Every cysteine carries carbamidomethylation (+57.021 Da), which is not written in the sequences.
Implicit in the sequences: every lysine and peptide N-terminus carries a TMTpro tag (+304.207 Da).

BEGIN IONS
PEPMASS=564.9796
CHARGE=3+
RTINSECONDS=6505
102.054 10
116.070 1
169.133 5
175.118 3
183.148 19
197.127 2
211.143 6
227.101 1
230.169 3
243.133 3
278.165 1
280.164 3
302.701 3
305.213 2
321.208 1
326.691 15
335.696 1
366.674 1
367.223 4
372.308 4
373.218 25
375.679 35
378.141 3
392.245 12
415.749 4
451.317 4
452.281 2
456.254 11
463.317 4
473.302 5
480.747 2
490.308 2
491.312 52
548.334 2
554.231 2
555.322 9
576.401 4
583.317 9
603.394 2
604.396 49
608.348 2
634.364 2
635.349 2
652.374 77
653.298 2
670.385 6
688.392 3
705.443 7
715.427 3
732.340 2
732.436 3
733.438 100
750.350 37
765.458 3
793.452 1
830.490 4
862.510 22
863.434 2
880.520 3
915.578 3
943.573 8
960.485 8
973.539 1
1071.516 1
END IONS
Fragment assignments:
y1+: 175.118
cleaved tag: 305.213
y6-H2O++: 366.674
y6++: 375.679
b1+: 392.245
internal-LPIQ: 452.281
y8++: 480.747
a4+: 705.443
b4-H2O+: 715.427
y6-H2O+: 732.340
b4+: 733.438
y6+: 750.350
b5+: 830.490
y7+: 863.434
a6+: 915.578
b6+: 943.573
y8+: 960.485
Likeliest peptide: SIDLPIQSSLCR (0.90)
Molecular formula: C66[13C]7H126N18[15N]2O23S
Monoisotopic mass: 1691.9201 Da
Error: -1.8 ppm
Intensity explained: 37%
Bond coverage: 5 of 11
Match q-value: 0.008
Measured neutral mass: 1691.917 Da
Order not fixed by the main ion series: I2-L4, Q7-C11

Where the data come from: Protein digestion was performed with trypsin. Dissociation method: HCD.